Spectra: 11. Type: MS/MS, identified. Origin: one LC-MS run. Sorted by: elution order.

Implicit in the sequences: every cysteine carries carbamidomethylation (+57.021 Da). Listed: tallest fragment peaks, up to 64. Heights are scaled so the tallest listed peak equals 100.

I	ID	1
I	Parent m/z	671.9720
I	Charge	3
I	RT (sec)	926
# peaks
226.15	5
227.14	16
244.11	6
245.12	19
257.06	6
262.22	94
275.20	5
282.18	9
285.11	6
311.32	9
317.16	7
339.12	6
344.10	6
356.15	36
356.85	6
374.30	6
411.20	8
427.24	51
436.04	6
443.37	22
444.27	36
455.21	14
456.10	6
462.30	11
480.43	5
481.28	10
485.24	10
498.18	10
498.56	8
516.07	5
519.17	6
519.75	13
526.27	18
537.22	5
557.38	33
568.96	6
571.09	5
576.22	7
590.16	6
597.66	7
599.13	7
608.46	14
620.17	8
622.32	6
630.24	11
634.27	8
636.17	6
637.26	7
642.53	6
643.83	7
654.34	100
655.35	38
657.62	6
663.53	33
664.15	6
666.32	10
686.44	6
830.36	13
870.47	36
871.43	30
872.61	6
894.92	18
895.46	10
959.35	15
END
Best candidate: PEETTQQATSAPSSHGSNGK
Confidence: 0.90
Backbone bonds with an ion: 6 of 19; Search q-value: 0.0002; Protein: PPM-type phosphatase domain-containing protein (AB1Y20_009775, A0AB34K4W7); Protein positions: 2-21; Observed mass: 2012.894 Da; Residues whose order the peaks leave open: T4-A8, T9-A11, P12-H15, G16-K20
Assignments: {"462.30": "y5", "870.47": "y9", "830.36": "y17^2", "959.35": "y19^2", "227.14": "b2", "356.15": "b3", "443.37": "b8^2", "666.32": "prec-18^3"}

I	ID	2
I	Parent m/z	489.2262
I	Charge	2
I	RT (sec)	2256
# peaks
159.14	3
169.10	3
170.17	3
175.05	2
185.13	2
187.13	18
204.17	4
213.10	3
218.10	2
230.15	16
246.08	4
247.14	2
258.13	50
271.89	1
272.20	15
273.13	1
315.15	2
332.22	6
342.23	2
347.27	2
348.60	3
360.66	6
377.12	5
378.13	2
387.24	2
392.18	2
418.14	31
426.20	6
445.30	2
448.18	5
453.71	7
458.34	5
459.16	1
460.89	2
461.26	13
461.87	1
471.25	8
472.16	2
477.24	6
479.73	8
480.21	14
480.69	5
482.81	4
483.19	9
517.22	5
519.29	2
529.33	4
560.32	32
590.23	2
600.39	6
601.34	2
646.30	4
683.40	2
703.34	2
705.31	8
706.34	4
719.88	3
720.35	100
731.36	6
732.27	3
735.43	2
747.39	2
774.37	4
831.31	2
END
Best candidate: AWCVEQGK
Confidence: 0.99
Backbone bonds with an ion: 7 of 7; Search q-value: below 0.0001; Observed mass: 976.438 Da; Residues whose order the peaks leave open: none
Assignments: {"204.17": "y2", "332.22": "y3", "461.26": "y4", "560.32": "y5", "720.35": "y6", "360.66": "y6^2", "453.71": "y7^2", "258.13": "b2", "418.14": "b3", "517.22": "b4", "646.30": "b5", "774.37": "b6", "831.31": "b7", "187.13": "y2-17", "703.34": "y6-17", "230.15": "a2", "480.21": "prec-18^2", "159.14": "imm(W)"}

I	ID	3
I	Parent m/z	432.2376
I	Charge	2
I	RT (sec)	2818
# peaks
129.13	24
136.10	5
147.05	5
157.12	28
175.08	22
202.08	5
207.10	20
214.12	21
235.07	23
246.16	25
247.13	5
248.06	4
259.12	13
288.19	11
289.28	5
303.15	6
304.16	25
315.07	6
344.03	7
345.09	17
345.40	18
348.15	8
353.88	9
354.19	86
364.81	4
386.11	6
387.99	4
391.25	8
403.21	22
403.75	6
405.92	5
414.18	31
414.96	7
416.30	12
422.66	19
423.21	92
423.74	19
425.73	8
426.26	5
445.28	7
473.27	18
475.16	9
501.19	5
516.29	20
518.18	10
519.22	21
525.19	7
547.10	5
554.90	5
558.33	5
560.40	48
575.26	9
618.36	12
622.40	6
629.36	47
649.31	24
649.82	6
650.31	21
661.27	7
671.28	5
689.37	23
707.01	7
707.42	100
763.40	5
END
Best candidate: GVFSQVAR
Confidence: 0.99
Backbone bonds with an ion: 7 of 7; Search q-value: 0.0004; Protein: Aquaporin (AB1Y20_020006, A0AB34JTG8); Protein positions: 280-287; Observed mass: 862.461 Da; Residues whose order the peaks leave open: none
Assignments: {"175.08": "y1", "246.16": "y2", "473.27": "y4", "560.40": "y5", "707.42": "y6", "354.19": "y6^2", "403.75": "y7^2", "157.12": "b2", "304.16": "b3", "391.25": "b4", "519.22": "b5", "618.36": "b6", "689.37": "b7", "501.19": "b5-18", "671.28": "b7-18", "129.13": "a2", "423.21": "prec-18^2"}

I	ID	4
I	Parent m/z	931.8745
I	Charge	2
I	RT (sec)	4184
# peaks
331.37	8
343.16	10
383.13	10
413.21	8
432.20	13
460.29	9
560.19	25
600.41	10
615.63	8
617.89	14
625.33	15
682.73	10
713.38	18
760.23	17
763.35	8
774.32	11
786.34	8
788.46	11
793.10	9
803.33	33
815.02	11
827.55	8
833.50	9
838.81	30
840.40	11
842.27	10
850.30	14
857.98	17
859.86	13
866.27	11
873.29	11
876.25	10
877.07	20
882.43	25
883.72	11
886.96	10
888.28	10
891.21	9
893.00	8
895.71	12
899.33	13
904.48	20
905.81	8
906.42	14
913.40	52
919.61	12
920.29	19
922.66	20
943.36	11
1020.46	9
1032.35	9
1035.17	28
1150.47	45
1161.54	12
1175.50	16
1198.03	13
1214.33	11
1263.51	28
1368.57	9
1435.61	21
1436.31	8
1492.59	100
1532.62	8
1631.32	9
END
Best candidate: DAALGGDLDDDDDDEVGR
Confidence: 0.99
Backbone bonds with an ion: 9 of 17; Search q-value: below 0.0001; Protein: E3 UFM1-protein ligase 1 homolog (AB1Y20_014859, A0AB34JW52); Protein positions: 445-462; Observed mass: 1861.734 Da; Residues whose order the peaks leave open: D1-A2, G6-D7, V16-R18
Assignments: {"331.37": "y3", "460.29": "y4", "920.29": "y8", "1150.47": "y10", "1263.51": "y11", "1435.61": "y13", "1492.59": "y14", "803.33": "y15^2", "838.81": "y16^2", "600.41": "b7", "713.38": "b8", "943.36": "b10", "1532.62": "b15", "343.16": "a4"}

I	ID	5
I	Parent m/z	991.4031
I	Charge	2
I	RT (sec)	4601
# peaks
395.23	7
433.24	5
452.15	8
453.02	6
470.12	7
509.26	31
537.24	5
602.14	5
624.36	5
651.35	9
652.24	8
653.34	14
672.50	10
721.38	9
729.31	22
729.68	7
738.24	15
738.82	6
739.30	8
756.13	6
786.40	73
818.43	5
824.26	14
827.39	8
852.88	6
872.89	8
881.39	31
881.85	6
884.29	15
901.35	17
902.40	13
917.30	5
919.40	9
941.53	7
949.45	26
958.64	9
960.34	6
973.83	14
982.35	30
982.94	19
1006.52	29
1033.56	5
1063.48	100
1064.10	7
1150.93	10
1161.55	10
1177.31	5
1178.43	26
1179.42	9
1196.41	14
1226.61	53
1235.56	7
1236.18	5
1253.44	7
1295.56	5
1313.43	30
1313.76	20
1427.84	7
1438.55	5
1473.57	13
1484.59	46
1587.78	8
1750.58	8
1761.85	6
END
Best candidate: GYGGYGNSYGGYGGYGGYGR
Confidence: 0.99
Backbone bonds with an ion: 16 of 19; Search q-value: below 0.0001; Protein: Uncharacterized protein (AB1Y20_014688, A0AB34IBK7); Protein positions: 314-333; Observed mass: 1980.792 Da; Residues whose order the peaks leave open: G1-Y2, G6-N7, G19-R20
Assignments: {"395.23": "y3", "452.15": "y4", "509.26": "y5", "672.50": "y6", "729.31": "y7", "786.40": "y8", "949.45": "y9", "1006.52": "y10", "1063.48": "y11", "1226.61": "y12", "1313.43": "y13", "1484.59": "y15", "824.26": "y16^2", "852.88": "y17^2", "1761.85": "y18", "881.39": "y18^2", "919.40": "b9", "1033.56": "b11", "1196.41": "b12", "1253.44": "b13", "1473.57": "b15", "1587.78": "b17", "1750.58": "b18", "1295.56": "y13-18", "537.24": "b6-18", "651.35": "b7-18", "738.24": "b8-18", "901.35": "b9-18", "1178.43": "b12-18", "1235.56": "b13-18", "470.12": "a5", "982.35": "prec-18^2"}

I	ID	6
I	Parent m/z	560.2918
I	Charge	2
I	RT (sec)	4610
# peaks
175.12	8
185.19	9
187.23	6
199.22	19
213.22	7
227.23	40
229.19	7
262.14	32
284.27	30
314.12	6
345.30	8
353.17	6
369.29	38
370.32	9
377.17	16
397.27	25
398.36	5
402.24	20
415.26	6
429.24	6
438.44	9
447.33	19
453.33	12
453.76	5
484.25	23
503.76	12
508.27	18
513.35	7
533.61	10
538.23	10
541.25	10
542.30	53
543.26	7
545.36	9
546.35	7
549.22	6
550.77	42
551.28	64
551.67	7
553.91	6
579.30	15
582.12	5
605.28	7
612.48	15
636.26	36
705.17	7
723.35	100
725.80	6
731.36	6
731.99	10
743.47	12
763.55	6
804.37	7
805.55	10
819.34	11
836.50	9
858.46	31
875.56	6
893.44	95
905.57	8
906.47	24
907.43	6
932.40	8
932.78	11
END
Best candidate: LLGLSGAMDSR
Confidence: 0.99
Backbone bonds with an ion: 10 of 10; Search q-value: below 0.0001; Protein: Mannosyltransferase (AB1Y20_000308, A0AB34K4Z2); Protein positions: 40-50; Observed mass: 1118.569 Da; Residues whose order the peaks leave open: none
Assignments: {"175.12": "y1", "262.14": "y2", "377.17": "y3", "508.27": "y4", "579.30": "y5", "636.26": "y6", "723.35": "y7", "836.50": "y8", "893.44": "y9", "447.33": "y9^2", "503.76": "y10^2", "227.23": "b2", "284.27": "b3", "397.27": "b4", "484.25": "b5", "541.25": "b6", "612.48": "b7", "743.47": "b8", "858.46": "b9", "875.56": "y9-18", "438.44": "y9-18^2", "199.22": "a2", "369.29": "a4", "513.35": "a6", "551.28": "prec-18^2", "398.36": "b4 isotope"}

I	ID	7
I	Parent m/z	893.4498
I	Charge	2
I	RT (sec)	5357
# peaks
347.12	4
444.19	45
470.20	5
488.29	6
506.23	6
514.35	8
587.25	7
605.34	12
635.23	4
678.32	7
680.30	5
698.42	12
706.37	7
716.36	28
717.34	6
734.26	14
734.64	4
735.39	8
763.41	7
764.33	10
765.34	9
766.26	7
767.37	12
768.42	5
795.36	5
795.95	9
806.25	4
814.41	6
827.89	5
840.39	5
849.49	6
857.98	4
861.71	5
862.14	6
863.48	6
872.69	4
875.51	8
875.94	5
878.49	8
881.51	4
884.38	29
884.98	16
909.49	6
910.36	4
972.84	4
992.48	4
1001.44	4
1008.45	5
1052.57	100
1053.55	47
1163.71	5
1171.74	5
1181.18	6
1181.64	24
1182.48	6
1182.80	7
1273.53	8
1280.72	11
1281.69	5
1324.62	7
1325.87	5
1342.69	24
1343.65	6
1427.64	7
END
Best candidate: STVAFVEPPLDSVPGDR
Confidence: 0.99
Backbone bonds with an ion: 6 of 16; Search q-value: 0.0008; Protein: tRNA-binding domain-containing protein (AB1Y20_011108, A0AB34ILP3); Protein positions: 146-162; Observed mass: 1784.885 Da; Residues whose order the peaks leave open: S1-A4, P8-V13, G15-R17
Assignments: {"347.12": "y3", "444.19": "y4", "1052.57": "y10", "1181.64": "y11", "1280.72": "y12", "1427.64": "y13", "506.23": "b5", "605.34": "b6", "734.26": "b7", "1342.69": "b13", "840.39": "y8-18", "488.29": "b5-18", "587.25": "b6-18", "716.36": "b7-18", "1324.62": "b13-18", "706.37": "a7", "884.38": "prec-18^2", "1053.55": "y10 isotope", "1182.48": "y11 isotope", "1281.69": "y12 isotope", "1343.65": "b13 isotope"}

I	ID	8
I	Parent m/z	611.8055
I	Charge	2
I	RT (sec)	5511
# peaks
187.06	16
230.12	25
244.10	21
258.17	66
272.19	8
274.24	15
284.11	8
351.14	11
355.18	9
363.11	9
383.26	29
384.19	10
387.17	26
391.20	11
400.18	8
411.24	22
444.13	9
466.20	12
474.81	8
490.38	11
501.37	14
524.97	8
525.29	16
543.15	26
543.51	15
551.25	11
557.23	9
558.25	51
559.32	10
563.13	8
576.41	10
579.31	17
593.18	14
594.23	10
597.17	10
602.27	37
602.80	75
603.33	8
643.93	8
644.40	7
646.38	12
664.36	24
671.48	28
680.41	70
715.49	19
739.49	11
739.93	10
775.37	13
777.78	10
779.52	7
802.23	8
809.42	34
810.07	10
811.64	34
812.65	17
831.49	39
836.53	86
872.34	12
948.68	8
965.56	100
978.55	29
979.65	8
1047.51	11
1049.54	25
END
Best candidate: AWEGVTIDGFK
Confidence: 0.99
Backbone bonds with an ion: 8 of 10; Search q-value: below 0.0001; Protein: Amine oxidase (AB1Y20_022005, A0AB34JG07); Protein positions: 224-234; Observed mass: 1221.596 Da; Residues whose order the peaks leave open: G9-K11
Assignments: {"351.14": "y3", "466.20": "y4", "579.31": "y5", "680.41": "y6", "779.52": "y7", "836.53": "y8", "965.56": "y9", "576.41": "y10^2", "258.17": "b2", "387.17": "b3", "444.13": "b4", "543.15": "b5", "644.40": "b6", "872.34": "b8", "525.29": "b5-18", "739.49": "b7-18", "230.12": "a2", "602.80": "prec-18^2"}

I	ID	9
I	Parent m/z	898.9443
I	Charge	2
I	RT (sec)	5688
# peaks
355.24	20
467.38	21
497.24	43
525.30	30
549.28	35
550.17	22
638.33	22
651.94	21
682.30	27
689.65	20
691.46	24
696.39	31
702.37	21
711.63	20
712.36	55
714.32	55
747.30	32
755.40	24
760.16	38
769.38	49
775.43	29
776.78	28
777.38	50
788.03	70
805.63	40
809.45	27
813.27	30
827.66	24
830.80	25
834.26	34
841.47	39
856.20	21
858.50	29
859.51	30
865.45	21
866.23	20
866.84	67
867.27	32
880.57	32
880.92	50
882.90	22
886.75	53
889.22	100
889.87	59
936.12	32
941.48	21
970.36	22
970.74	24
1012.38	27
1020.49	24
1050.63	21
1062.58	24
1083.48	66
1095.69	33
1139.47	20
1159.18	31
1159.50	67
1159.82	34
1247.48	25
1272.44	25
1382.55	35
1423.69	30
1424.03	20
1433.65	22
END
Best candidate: SLITGELLNSSGDSFEK
Confidence: 0.90
Backbone bonds with an ion: 6 of 16; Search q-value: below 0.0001; Protein: ABC1 atypical kinase-like domain-containing protein (AB1Y20_017697, A0AB34JP55); Protein positions: 531-547; Observed mass: 1795.874 Da; Residues whose order the peaks leave open: S1-T4, G5-L7, G12-K17
Assignments: {"682.30": "y6", "769.38": "y7", "856.20": "y8", "970.36": "y9", "1083.48": "y10", "1382.55": "y13", "714.32": "b7", "827.66": "b8", "941.48": "b9", "696.39": "b7-18", "809.45": "b8-18", "889.87": "prec-18^2"}

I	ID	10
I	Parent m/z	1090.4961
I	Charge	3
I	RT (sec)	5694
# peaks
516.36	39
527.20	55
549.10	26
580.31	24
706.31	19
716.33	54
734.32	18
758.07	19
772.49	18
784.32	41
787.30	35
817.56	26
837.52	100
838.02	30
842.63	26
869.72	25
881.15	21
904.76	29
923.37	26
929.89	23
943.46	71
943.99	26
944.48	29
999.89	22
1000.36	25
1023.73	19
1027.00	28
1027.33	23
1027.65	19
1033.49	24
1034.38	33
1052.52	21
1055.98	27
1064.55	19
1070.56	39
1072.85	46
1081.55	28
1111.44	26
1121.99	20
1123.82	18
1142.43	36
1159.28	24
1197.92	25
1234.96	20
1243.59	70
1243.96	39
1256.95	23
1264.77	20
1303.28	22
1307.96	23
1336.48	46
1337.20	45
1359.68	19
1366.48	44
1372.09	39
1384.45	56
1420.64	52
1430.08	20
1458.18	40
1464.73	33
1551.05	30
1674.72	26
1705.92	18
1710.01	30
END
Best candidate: PAWGDAGEGADDEIPDLPARYESEPDVNGVK
Confidence: 0.99
Backbone bonds with an ion: 14 of 30; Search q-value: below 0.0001; Protein: Eukaryotic translation initiation factor 3 subunit G (AB1Y20_009192, A0AB34K1G2); Protein positions: 2-32; Observed mass: 3268.466 Da; Residues whose order the peaks leave open: P1-A2, G9-D11, P15-D16, L17-E22, S23-D26, V27-K31
Assignments: {"516.36": "y5", "944.48": "y9", "837.52": "y15^2", "943.46": "y17^2", "1000.36": "y18^2", "1064.55": "y19^2", "1121.99": "y20^2", "1243.59": "y23^2", "1307.96": "y24^2", "1336.48": "y25^2", "1372.09": "y26^2", "1430.08": "y27^2", "1458.18": "y28^2", "1551.05": "y29^2", "527.20": "b5", "784.32": "b8", "1027.33": "b11", "1142.43": "b12", "1384.45": "b14", "580.31": "b6-18"}

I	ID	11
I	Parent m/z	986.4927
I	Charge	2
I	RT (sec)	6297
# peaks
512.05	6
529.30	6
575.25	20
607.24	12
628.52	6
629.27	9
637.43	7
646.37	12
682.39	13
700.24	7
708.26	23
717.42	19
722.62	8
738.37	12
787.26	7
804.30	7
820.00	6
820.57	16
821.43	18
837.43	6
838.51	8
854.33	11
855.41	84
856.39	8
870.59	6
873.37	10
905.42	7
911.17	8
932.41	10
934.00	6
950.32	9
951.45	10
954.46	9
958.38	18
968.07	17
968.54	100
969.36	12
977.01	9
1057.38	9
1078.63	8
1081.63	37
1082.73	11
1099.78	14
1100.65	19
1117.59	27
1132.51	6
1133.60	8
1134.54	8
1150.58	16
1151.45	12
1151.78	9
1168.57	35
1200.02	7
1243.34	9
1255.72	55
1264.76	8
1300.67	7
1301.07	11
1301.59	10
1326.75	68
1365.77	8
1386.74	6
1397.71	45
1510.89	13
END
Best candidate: M[+15.9949]LSNLAASSIIFTNSMAGK
Confidence: 0.99
Backbone bonds with an ion: 10 of 18; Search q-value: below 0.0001; Protein: Glutathione transferase (AB1Y20_019541, A0AB34JRC4); Protein positions: 1-19; Observed mass: 1970.971 Da; Residues whose order the peaks leave open: M1-N4, N14-K19
Assignments: {"607.24": "y6", "708.26": "y7", "855.41": "y8", "968.54": "y9", "1081.63": "y10", "1168.57": "y11", "1255.72": "y12", "628.52": "y12^2", "1326.75": "y13", "1397.71": "y14", "1510.89": "y15", "575.25": "b5", "646.37": "b6", "717.42": "b7", "1117.59": "b11", "1264.76": "b12", "1365.77": "b13", "837.43": "y8-18", "838.51": "y8-17", "951.45": "y9-17", "1150.58": "y11-18", "629.27": "b6-17", "700.24": "b7-17", "787.26": "b8-17", "873.37": "b9-18", "1100.65": "b11-17", "856.39": "y8 isotope", "969.36": "y9 isotope", "1082.73": "y10 isotope", "1151.45": "y11-18 isotope"}

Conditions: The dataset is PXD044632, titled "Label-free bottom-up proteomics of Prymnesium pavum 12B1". The material is from Prymnesium parvum. Experimental condition: strain: 12B1; material: lyophilized cell pellet; extract: tryptic peptides (urea/SDS lysate). enzyme=trypsin. Recorded with CID fragmentation (instrument: Orbitrap Fusion). The fragment scans are low resolution (about ±0.5 m/z).